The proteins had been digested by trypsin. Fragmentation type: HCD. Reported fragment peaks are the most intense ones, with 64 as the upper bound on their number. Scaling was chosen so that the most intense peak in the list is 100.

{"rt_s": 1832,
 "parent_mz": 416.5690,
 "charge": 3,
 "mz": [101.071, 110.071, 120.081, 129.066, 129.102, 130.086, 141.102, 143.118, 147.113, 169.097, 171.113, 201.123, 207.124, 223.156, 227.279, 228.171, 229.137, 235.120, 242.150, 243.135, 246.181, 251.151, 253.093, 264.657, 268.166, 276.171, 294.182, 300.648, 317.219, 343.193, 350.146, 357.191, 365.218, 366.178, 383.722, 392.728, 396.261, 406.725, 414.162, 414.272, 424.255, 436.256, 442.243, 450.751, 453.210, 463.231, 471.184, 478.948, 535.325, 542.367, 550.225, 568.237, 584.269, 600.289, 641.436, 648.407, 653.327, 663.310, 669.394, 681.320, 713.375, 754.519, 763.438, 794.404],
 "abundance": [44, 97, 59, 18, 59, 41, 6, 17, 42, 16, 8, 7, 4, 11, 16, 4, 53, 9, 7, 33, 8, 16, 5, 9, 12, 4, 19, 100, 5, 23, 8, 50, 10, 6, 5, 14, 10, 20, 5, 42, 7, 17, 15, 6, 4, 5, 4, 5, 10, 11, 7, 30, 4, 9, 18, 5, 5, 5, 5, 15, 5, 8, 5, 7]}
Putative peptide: HLPHDLVAAFK
How sure: 0.99
Mods: none
Formula: C59H90N16O14
Calculated mass: 1246.6822 Da
Explained intensity: 63%
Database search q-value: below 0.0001
Peak assignments: 110.071 [imm H] | 120.081 [imm F] | 129.102 [y1-18] | 130.086 [y1-17] | 143.118 [internal VA-28] | 147.113 [y1] | 171.113 [internal VA] | 207.124 [internal PH-28] | 223.156 [a2] | 235.120 [internal PH] | 242.150 [internal VAA] | 243.135 [b4^2] | 251.151 [b2] | 253.093 [internal HD] | 268.166 [y5^2] | 276.171 [y2-18] | 294.182 [y2] | 300.648 [b5^2] | 350.146 [internal PHD] | 357.191 [b6^2] | 365.218 [y3] | 366.178 [internal HDL] | 406.725 [b7^2] | 436.256 [y4] | 442.243 [b8^2] | 450.751 [y8^2] | 463.231 [internal LPHD] | 535.325 [y5] | 600.289 [b5] | 648.407 [y6] | 713.375 [b6] | 763.438 [y7]